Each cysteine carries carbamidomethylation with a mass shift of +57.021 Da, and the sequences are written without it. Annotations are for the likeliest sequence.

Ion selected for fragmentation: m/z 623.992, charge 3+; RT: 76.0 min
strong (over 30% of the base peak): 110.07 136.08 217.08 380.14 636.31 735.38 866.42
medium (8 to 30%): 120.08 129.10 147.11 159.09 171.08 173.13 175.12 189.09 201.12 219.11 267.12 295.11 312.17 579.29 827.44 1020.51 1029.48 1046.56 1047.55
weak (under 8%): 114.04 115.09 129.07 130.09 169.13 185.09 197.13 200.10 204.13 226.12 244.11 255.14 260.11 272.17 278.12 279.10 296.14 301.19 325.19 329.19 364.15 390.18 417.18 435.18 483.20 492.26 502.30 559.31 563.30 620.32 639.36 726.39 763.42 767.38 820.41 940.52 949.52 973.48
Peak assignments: 147.11: y1, 502.30: y5, 639.36: y6, 726.39: y7, 827.44: y8, 940.52: y9, 296.14: b3, 492.26: b5, 620.32: b6, 767.38: b7, 129.10: y1-H2O, 130.09: y1-NH3, 278.12: b3-H2O, 325.19: int. PVQ, 110.07: imm H, 120.08: imm F, 136.08: imm Y
Best hit: ASHPVQFYLTSHGGQLK
ID confidence: 99%
Modifications: none
Elemental formula: C85H128N24O24
Calculated monoisotopic mass: 1868.9533 Da
Bonds covered: 10 of 16
Species: Mus musculus
Observed mass: 1868.954 Da
Probable second peptide in the scan: TDYMVGSYGPR (2+, m/z 623.28): 175.12: y1, 217.08: b2, 272.17: y2, 329.19: y3, 380.14: b3, 579.29: y5, 636.31: y6, 735.38: y7, 866.42: y8, 1029.48: y9

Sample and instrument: The analysed material came from Mus musculus. Digestion protease: trypsin. Measured on Orbitrap Exploris 480 (HCD).